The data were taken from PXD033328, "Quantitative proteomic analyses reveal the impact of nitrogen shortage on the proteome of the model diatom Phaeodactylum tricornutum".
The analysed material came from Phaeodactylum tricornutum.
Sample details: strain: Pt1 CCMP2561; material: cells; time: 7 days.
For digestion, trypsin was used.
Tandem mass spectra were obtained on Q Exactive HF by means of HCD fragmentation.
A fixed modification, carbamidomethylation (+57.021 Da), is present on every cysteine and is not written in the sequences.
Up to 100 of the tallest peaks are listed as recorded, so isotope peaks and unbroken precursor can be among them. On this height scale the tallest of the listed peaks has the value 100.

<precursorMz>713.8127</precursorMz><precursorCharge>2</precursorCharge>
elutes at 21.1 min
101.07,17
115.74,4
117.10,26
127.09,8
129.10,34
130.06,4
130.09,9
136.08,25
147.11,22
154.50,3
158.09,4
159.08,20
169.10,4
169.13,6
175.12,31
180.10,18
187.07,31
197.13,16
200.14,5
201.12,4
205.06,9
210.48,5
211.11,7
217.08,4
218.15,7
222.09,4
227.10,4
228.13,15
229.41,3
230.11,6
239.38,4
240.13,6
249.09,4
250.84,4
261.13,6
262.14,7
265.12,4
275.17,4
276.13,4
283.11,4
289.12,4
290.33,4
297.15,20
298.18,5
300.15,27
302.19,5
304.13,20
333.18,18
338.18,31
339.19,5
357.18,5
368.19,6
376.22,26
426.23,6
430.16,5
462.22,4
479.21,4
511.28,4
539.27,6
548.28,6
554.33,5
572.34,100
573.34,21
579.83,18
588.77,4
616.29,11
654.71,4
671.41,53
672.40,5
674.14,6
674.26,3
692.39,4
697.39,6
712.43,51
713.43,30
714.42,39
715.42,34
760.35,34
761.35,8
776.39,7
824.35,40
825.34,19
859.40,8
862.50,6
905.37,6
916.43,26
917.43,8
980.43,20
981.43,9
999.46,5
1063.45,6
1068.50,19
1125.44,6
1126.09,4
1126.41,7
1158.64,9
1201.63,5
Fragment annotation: 147.11 y1+ +K | 262.14 y2+ +D | 333.18 y3+ +A | 462.22 y4+ +E | 824.35 y8+ | 980.43 y10+ +GV | 187.07 b2+ +DA | 300.15 b3+ +L | 129.10 y1-H2O+ | 130.09 y1-NH3+ | 616.29 y6-CH4SO+ | 760.35 y8-CH4SO+ | 916.43 y10-CH4SO+ | 159.08 a2+ | 761.35 y8-CH4SO+ isotope | 917.43 y10-CH4SO+ isotope | 981.43 y10+ isotope
Proposed sequence: DALM[Oxidation]GVGSAM[Oxidation]EADK
Probability correct: 99%
Lower-ranked matches: none found
Modifications: oxidation on M4 and oxidation on M10
Elemental formula: C56H95N15O24S2
Monoisotopic mass: 1425.6116 Da
Error: -0.5 ppm
Share of listed intensity explained: 26%
Protein's organism: Phaeodactylum tricornutum
Neutral mass: 1425.611 Da
Residues whose order the peaks leave open: D1-A2, G5-V6, G7-M10